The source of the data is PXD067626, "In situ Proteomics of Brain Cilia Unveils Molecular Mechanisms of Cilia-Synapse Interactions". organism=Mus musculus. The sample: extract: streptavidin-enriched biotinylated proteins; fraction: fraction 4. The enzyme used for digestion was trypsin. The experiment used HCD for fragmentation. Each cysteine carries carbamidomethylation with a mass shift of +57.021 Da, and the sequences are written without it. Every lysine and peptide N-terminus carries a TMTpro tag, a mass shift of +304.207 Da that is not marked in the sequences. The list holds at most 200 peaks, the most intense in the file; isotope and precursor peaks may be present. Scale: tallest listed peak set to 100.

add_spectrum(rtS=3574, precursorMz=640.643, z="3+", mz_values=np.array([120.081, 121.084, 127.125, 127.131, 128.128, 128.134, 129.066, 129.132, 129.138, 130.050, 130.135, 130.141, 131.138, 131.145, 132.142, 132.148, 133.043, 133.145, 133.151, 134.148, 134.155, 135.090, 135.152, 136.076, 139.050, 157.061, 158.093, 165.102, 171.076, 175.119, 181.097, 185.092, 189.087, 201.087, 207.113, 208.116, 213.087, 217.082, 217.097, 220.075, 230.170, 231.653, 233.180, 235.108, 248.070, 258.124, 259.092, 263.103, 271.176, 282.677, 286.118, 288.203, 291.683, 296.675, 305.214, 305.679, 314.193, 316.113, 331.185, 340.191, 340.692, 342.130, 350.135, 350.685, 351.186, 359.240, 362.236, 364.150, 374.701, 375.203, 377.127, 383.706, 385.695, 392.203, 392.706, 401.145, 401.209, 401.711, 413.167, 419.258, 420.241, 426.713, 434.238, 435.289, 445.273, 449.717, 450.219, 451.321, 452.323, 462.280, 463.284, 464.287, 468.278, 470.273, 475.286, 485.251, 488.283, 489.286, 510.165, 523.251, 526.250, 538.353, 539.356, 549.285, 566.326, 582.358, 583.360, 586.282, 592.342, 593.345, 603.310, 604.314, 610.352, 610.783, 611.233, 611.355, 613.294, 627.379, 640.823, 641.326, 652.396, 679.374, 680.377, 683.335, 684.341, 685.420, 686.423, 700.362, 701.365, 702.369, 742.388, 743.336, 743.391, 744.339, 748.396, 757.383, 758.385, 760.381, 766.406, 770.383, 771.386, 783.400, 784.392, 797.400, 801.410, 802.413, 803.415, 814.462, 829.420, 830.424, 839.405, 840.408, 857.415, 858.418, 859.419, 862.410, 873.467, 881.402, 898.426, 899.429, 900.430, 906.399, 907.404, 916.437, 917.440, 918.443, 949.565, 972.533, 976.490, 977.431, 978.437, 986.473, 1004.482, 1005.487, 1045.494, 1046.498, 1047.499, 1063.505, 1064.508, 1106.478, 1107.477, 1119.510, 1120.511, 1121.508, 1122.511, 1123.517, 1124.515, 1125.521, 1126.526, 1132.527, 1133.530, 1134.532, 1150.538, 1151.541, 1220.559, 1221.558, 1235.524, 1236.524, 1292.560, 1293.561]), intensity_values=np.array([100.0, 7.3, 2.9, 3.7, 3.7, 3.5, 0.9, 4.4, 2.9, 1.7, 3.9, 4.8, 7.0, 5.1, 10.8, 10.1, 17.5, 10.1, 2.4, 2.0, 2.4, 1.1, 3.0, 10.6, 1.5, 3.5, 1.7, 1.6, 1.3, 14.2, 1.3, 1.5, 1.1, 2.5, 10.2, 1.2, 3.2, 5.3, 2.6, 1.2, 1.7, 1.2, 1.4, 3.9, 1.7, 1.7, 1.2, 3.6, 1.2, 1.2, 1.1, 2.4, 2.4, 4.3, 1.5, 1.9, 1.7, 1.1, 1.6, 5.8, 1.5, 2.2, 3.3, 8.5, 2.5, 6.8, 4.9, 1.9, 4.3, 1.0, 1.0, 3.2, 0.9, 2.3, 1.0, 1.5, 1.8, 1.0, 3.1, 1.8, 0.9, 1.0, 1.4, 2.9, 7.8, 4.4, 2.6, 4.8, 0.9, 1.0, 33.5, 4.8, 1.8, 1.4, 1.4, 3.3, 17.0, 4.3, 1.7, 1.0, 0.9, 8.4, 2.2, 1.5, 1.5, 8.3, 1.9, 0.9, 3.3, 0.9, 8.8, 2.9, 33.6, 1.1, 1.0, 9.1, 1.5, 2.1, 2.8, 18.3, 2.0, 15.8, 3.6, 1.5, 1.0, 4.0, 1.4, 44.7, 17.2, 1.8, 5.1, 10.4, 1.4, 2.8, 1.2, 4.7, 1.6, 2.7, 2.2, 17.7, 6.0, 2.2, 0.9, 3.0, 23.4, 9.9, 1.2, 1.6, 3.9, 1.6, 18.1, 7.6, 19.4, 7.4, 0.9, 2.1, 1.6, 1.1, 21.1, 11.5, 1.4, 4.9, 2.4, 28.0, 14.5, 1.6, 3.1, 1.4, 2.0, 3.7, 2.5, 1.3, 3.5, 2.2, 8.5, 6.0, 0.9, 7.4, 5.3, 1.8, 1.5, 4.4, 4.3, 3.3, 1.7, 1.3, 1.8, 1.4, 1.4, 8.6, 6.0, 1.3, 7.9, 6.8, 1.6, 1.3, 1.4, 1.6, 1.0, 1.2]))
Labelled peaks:
* 175.119 = y(1) +R
* 288.203 = y(2) +I
* 359.240 = y(3) +A
* 488.283 = y(4) +E
* 603.310 = y(5) +D
* 700.362 = y(6) +P
* 350.685 = y(6)++
* 801.410 = y(7) +T
* 401.209 = y(7)++
* 916.437 = y(8) +D
* 1063.505 = y(9) +F
* 1150.538 = y(10) +S
* 362.236 = b(1) +G
* 463.284 = b(2) +T
* 610.352 = b(3) +F
* 770.383 = b(4) +C
* 857.415 = b(5) +S
* 1004.482 = b(6) +F
* 1119.510 = b(7) +D
* 1220.559 = b(8) +T
* 158.093 = y(1)-NH3
* 271.176 = y(2)-NH3
* 470.273 = y(4)-H2O
* 586.282 = y(5)-NH3
* 683.335 = y(6)-NH3
* 783.400 = y(7)-H2O
* 392.203 = y(7)-H2O++
* 898.426 = y(8)-H2O
* 449.717 = y(8)-H2O++
* 1045.494 = y(9)-H2O
* 523.251 = y(9)-H2O++
* 1132.527 = y(10)-H2O
* 1292.560 = y(11)-H2O
* 445.273 = b(2)-H2O
* 592.342 = b(3)-H2O
* 839.405 = b(5)-H2O
* 986.473 = b(6)-H2O
* 435.289 = a(2)
* 582.358 = a(3)
* 742.388 = a(4)
* 829.420 = a(5)
* 976.490 = a(6)
* 185.092 = internal PD-CO
* 189.087 = internal DT-CO
* 201.087 = internal EA
* 207.113 = internal SF-CO
* 213.087 = internal PD
* 217.082 = internal DT
* 217.097 = internal SF-H2O
* 220.075 = internal CS-CO
* 235.108 = internal SF
* 248.070 = internal CS
* 263.103 = internal FD
* 316.113 = internal DEA
* 342.130 = internal PDE
* 350.135 = internal SFD
* 364.150 = internal FDT
* 413.167 = internal PDEA
* 510.165 = internal CSFD
* 526.250 = internal PDEAI
* 120.081 = immonium F
* 133.043 = immonium C(cam)
* 305.214 = tag ion
* 127.125 = reporter
* 127.131 = reporter
* 128.128 = reporter
* 128.134 = reporter
* 129.132 = reporter
* 129.138 = reporter
* 130.135 = reporter
* 130.141 = reporter
* 131.138 = reporter
* 131.145 = reporter
* 132.142 = reporter
* 132.148 = reporter
* 133.145 = reporter
* 133.151 = reporter
* 134.148 = reporter
* 134.155 = reporter
* 135.152 = reporter
* 121.084 = immonium F iso1
* 208.116 = internal SF-CO iso1
* 351.186 = y(6)++ iso1
* 392.706 = y(7)-H2O++ iso1
* 401.711 = y(7)++ iso1
* 450.219 = y(8)-H2O++ iso1
* 464.287 = b(2) iso1
* 489.286 = y(4) iso1
* 583.360 = a(3) iso1
* 593.345 = b(3)-H2O iso1
* 604.314 = y(5) iso1
* 611.355 = b(3) iso1
* 684.341 = y(6)-NH3 iso1
* 701.365 = y(6) iso1
* 702.369 = y(6) iso2
* 743.391 = a(4) iso1
* 771.386 = b(4) iso1
* 802.413 = y(7) iso1
* 803.415 = y(7) iso2
* 830.424 = a(5) iso1
* 840.408 = b(5)-H2O iso1
* 858.418 = b(5) iso1
* 859.419 = b(5) iso2
* 899.429 = y(8)-H2O iso1
* 900.430 = y(8)-H2O iso2
* 917.440 = y(8) iso1
* 918.443 = y(8) iso2
* 1005.487 = b(6) iso1
* 1046.498 = y(9)-H2O iso1
* 1047.499 = y(9)-H2O iso2
* 1064.508 = y(9) iso1
* 1120.511 = b(7) iso1
* 1121.508 = b(7) iso2
* 1122.511 = b(7) iso3
* 1133.530 = y(10)-H2O iso1
* 1134.532 = y(10)-H2O iso2
* 1151.541 = y(10) iso1
* 1221.558 = b(8) iso1
* 1293.561 = y(11)-H2O iso1
Candidate: GTFCSFDTPDEAIR
Confidence: 0.99
Elemental formula: C77[13C]7H127N19[15N]2O28S
Theoretical neutral mass: 1918.9056 Da
Backbone bonds with an ion: 13 of 13
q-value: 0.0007
Protein match: 4-aminobutyrate aminotransferase, mitochondrial (Abat, P61922)
Position in protein: 437-450
Organism: Mus musculus
Measured neutral mass: 1918.907 Da
Order taken from the database: none